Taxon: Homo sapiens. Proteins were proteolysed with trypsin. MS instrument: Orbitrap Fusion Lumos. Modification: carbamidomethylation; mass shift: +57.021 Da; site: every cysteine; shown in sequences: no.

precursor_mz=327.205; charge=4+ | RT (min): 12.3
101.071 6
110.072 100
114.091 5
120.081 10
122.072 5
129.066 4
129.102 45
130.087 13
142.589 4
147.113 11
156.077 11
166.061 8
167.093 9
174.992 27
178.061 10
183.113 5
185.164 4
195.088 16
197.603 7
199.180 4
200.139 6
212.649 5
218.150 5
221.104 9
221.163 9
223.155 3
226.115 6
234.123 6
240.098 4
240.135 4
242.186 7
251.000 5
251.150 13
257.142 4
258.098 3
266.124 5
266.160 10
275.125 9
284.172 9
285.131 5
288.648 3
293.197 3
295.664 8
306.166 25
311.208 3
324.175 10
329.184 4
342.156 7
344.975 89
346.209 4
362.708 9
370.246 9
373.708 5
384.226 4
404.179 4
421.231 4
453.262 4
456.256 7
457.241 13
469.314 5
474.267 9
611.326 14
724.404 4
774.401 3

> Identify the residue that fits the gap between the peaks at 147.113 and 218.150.
gap=71.037; residue=alanine (A); residue mass=71.037

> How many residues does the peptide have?
It has 11 residues.

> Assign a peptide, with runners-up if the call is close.
LKQVLLHQQAK - firm, 99%

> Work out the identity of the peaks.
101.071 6 imm Q
110.072 100 imm H
114.091 5 n/a
120.081 10 n/a
122.072 5 n/a
129.066 4 n/a
129.102 45 y1-18
130.087 13 y1-17
142.589 4 n/a
147.113 11 y1
156.077 11 n/a
166.061 8 n/a
167.093 9 n/a
174.992 27 n/a
178.061 10 n/a
183.113 5 n/a
185.164 4 n/a
195.088 16 n/a
197.603 7 n/a
199.180 4 n/a
200.139 6 y2-18
212.649 5 n/a
218.150 5 y2
221.104 9 n/a
221.163 9 n/a
223.155 3 n/a
226.115 6 n/a
234.123 6 n/a
240.098 4 n/a
240.135 4 n/a
242.186 7 b2
251.000 5 n/a
251.150 13 n/a
257.142 4 n/a
258.098 3 n/a
266.124 5 n/a
266.160 10 n/a
275.125 9 n/a
284.172 9 n/a
285.131 5 n/a
288.648 3 n/a
293.197 3 n/a
295.664 8 n/a
306.166 25 y5^2+
311.208 3 n/a
324.175 10 n/a
329.184 4 y3-17
342.156 7 n/a
344.975 89 n/a
346.209 4 y3
362.708 9 y6^2+
370.246 9 b3
373.708 5 n/a
384.226 4 n/a
404.179 4 n/a
421.231 4 n/a
453.262 4 n/a
456.256 7 y4-18
457.241 13 y4-17
469.314 5 b4
474.267 9 y4
611.326 14 y5
724.404 4 y6
774.401 3 n/a

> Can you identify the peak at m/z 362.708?
What appears at m/z 362.708 is y6^2+, namely the last 6 residues (LHQQAK), charge 2+.